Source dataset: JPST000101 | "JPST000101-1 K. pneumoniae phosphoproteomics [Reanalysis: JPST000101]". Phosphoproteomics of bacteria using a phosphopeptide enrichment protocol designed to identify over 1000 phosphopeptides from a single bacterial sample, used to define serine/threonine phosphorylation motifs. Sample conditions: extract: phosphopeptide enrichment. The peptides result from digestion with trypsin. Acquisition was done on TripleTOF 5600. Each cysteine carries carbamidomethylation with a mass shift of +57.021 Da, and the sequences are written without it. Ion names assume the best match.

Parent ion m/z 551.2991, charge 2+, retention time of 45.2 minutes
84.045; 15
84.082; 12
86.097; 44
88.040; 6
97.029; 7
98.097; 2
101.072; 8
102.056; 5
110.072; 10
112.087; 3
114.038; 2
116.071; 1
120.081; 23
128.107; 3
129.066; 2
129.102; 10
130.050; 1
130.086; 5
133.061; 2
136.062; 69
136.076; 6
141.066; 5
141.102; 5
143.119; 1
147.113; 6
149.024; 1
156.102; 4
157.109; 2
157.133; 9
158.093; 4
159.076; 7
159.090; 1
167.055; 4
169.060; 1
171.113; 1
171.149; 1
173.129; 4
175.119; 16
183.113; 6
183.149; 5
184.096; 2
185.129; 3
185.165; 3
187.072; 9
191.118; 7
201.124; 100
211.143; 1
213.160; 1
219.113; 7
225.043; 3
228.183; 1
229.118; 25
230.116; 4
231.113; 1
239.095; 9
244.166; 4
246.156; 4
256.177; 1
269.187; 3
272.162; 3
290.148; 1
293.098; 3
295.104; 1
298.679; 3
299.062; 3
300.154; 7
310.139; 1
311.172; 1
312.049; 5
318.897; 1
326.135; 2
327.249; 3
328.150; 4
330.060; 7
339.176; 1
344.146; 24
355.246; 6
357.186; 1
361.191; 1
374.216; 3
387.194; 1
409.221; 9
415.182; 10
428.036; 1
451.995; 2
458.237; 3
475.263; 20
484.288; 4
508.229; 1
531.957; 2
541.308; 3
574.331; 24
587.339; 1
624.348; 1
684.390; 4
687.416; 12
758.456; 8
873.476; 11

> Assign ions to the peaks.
{"y1": 175.119, "y2": 246.156, "y3": 374.216, "y4": 475.263, "y5": 574.331, "y6": 687.416, "y7": 758.456, "y8": 873.476, "b2": 229.118, "b3": 344.146, "b4": 415.182, "y1-H2O": 157.109, "y1-NH3": 158.093, "y3-NH3": 357.186, "y4-NH3": 458.237, "b3-H2O": 326.135, "a1": 88.040, "a2": 201.124, "int. AL-CO": 157.133, "int. DA-CO": 159.076, "int. AL": 185.129, "int. LV-CO": 185.165, "int. DA": 187.072, "int. LV": 213.160, "int. TQ": 230.116, "int. IDA": 300.154, "imm. Q-NH3": 84.045, "imm. L/I": 86.097, "imm. Q": 101.072, "imm. R-NH3": 112.087}

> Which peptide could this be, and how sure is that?
DIDALVTQAR
Certainty: firm, 99%

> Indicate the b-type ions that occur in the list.
b2, b3 and b4.